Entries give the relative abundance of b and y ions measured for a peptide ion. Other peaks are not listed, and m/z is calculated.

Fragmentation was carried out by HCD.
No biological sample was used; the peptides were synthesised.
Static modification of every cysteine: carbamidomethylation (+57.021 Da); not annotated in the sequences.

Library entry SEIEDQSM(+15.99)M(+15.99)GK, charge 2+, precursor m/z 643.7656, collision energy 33
147.113: 6 = y(1)
204.134: 9 = y(2)
217.082: 100 = b(2)
330.166: 16 = b(3)
351.170: 15 = y(3)
498.205: 6 = y(4)
535.728: 7 = y(9)++
585.237: 19 = y(5)
713.296: 10 = y(6)
828.323: 48 = y(7)
957.365: 42 = y(8)
1070.449: 13 = y(9)

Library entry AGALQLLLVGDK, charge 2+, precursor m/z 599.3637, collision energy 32
129.066: 24 = b(2)
147.113: 10 = y(1)
200.103: 100 = b(3)
262.140: 9 = y(2)
313.187: 33 = b(4)
319.161: 66 = y(3)
322.703: 1 = y(6)++
418.230: 54 = y(4)
441.246: 11 = b(5)
443.274: 3 = y(8)++
499.816: 4 = y(9)++
531.314: 45 = y(5)
554.330: 8 = b(6)
644.398: 53 = y(6)
667.414: 5 = b(7)
757.482: 74 = y(7)
780.498: 2 = b(8)
879.566: 1 = b(9)
885.540: 57 = y(8)
998.624: 15 = y(9)
1069.662: 3 = y(10)
1126.683: 3 = y(11)

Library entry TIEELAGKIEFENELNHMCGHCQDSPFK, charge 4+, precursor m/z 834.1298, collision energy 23
147.113: 13 = y(1)
215.139: 100 = b(2)
344.182: 20 = b(3)
391.234: 8 = y(3)
473.224: 20 = b(4)
478.266: 33 = y(4)
586.308: 12 = b(5)
593.293: 5 = y(5)
616.332: 6 = b(11)++
657.345: 9 = b(6)
680.853: 5 = b(12)++
683.771: 6 = y(11)++
714.367: 6 = b(7)
750.644: 9 = y(18)+++
752.300: 8 = y(12)++
818.379: 6 = b(21)+++
865.863: 8 = y(14)++
893.058: 10 = y(22)+++
916.737: 15 = y(23)+++
930.385: 7 = y(15)++
952.751: 9 = b(24)+++
954.432: 19 = y(24)+++
955.546: 6 = b(9)
987.406: 12 = y(16)++
997.446: 12 = y(25)+++
1040.460: 26 = y(26)+++
1051.927: 9 = y(17)++
1075.463: 7 = y(9)
1125.462: 8 = y(18)++
1189.983: 11 = y(19)++
1360.699: 7 = b(12)

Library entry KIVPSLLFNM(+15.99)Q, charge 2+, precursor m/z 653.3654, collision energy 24
147.076: 9 = y(1)
242.186: 5 = b(2)
294.112: 12 = y(2)
341.255: 100 = b(3)
376.257: 1 = b(7)++
408.155: 19 = y(3)
438.307: 2 = b(4)
449.792: 1 = b(8)++
506.813: 6 = b(9)++
525.340: 5 = b(5)
555.223: 17 = y(4)
580.331: 36 = b(10)++
638.424: 19 = b(6)
668.307: 10 = y(5)
751.508: 30 = b(7)
781.391: 2 = y(6)
868.423: 1 = y(7)
898.576: 19 = b(8)
965.476: 57 = y(8)
1012.619: 10 = b(9)
1064.544: 3 = y(9)
1159.654: 7 = b(10)

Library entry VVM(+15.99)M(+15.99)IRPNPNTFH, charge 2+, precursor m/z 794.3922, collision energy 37
156.077: 100 = y(1)
199.144: 13 = b(2)
303.145: 17 = y(2)
346.180: 5 = b(3)
404.193: 5 = y(3)
615.289: 4 = y(5)
762.400: 6 = b(6)
826.384: 4 = y(7)
1095.569: 4 = y(9)

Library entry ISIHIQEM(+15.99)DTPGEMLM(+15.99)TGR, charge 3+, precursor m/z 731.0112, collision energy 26
175.119: 5 = y(1)
201.123: 2 = b(2)
297.157: 1 = y(5)++
333.188: 5 = y(3)
451.266: 6 = b(4)
480.223: 14 = y(4)
484.747: 6 = b(8)++
504.236: 100 = y(9)++
542.261: 18 = b(9)++
554.760: 2 = y(10)++
564.350: 7 = b(5)
592.784: 44 = b(10)++
593.308: 33 = y(5)
692.409: 9 = b(6)
724.348: 22 = y(6)
734.343: 6 = b(13)++
799.863: 2 = b(14)++
821.452: 10 = b(7)
853.391: 7 = y(7)
910.412: 17 = y(8)
968.487: 6 = b(8)
1007.465: 72 = y(9)
1083.514: 10 = b(9)
1184.562: 28 = b(10)

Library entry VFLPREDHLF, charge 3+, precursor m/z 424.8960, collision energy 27
166.086: 16 = y(1)
247.144: 18 = b(2)
279.170: 18 = y(2)
416.229: 3 = y(3)
457.230: 36 = y(7)++
497.759: 6 = b(8)++
513.772: 84 = y(8)++
554.301: 1 = b(9)++
587.306: 100 = y(9)++
816.400: 1 = y(6)
857.452: 4 = b(7)
913.453: 30 = y(7)
994.510: 2 = b(8)
1026.537: 1 = y(8)

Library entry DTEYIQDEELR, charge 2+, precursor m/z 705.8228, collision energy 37
175.119: 44 = y(1)
217.082: 38 = b(2)
288.203: 58 = y(2)
346.124: 50 = b(3)
417.246: 22 = y(3)
451.733: 1 = y(7)++
509.188: 9 = b(4)
546.288: 72 = y(4)
622.272: 1 = b(5)
661.315: 49 = y(5)
789.374: 100 = y(6)
902.458: 94 = y(7)
1065.521: 60 = y(8)
1194.564: 17 = y(9)

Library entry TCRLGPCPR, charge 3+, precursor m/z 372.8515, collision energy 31
175.119: 28 = y(1)
209.597: 1 = b(3)++
262.086: 1 = b(2)
265.131: 12 = y(4)++
272.172: 40 = y(2)
418.187: 14 = b(3)
428.235: 23 = y(7)++
432.202: 25 = y(3)
508.250: 100 = y(8)++
529.255: 28 = y(4)
586.277: 26 = y(5)
588.292: 18 = b(5)
699.361: 15 = y(6)

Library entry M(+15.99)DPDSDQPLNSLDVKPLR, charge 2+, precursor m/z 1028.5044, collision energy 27
175.119: 8 = y(1)
385.256: 22 = y(3)
475.149: 4 = b(4)
513.351: 12 = y(4)
612.419: 21 = y(5)
677.208: 9 = b(6)
690.404: 6 = y(12)++
727.446: 6 = y(6)
791.433: 11 = y(14)++
805.267: 11 = b(7)
897.473: 100 = y(16)++
927.562: 7 = y(8)
1041.605: 8 = y(9)
1251.742: 41 = y(11)
1379.801: 11 = y(12)
1444.590: 6 = b(13)
1581.859: 4 = y(14)

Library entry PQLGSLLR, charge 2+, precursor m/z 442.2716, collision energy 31
175.119: 14 = y(1)
226.119: 57 = b(2)
273.174: 1 = y(5)++
288.203: 3 = y(2)
339.203: 10 = b(3)
393.745: 2 = y(7)++
396.224: 2 = b(4)
401.287: 3 = y(3)
488.319: 4 = y(4)
545.341: 51 = y(5)
596.340: 1 = b(6)
658.425: 100 = y(6)
786.483: 41 = y(7)

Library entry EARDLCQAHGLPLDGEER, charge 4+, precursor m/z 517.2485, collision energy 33
175.119: 10 = y(1)
236.611: 1 = b(4)++
245.616: 2 = y(4)++
303.130: 1 = y(5)++
304.162: 25 = y(2)
373.169: 1 = b(6)++
408.198: 2 = y(7)++
433.204: 6 = y(3)
437.198: 1 = b(7)++
472.215: 3 = b(4)
490.226: 42 = y(4)
541.246: 16 = b(9)++
569.757: 89 = b(10)++
585.299: 1 = b(5)
605.253: 65 = y(5)
626.299: 100 = b(11)++
674.825: 3 = b(12)++
718.337: 6 = y(6)
731.367: 3 = b(13)++
745.330: 1 = b(6)
788.880: 2 = b(14)++
815.389: 2 = y(7)
873.388: 2 = b(7)
944.425: 11 = b(8)
946.434: 1 = b(17)++

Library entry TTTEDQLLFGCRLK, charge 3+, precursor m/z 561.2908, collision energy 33
147.113: 19 = y(1)
203.103: 43 = b(2)
260.197: 6 = y(2)
317.179: 5 = y(5)++
390.713: 18 = y(6)++
447.255: 8 = y(7)++
503.797: 6 = y(8)++
567.826: 15 = y(9)++
576.329: 8 = y(4)
625.340: 37 = y(10)++
633.350: 60 = y(5)
689.861: 33 = y(11)++
740.385: 79 = y(12)++
780.419: 100 = y(6)
790.909: 19 = y(13)++
893.503: 43 = y(7)
1006.587: 17 = y(8)
1249.672: 5 = y(10)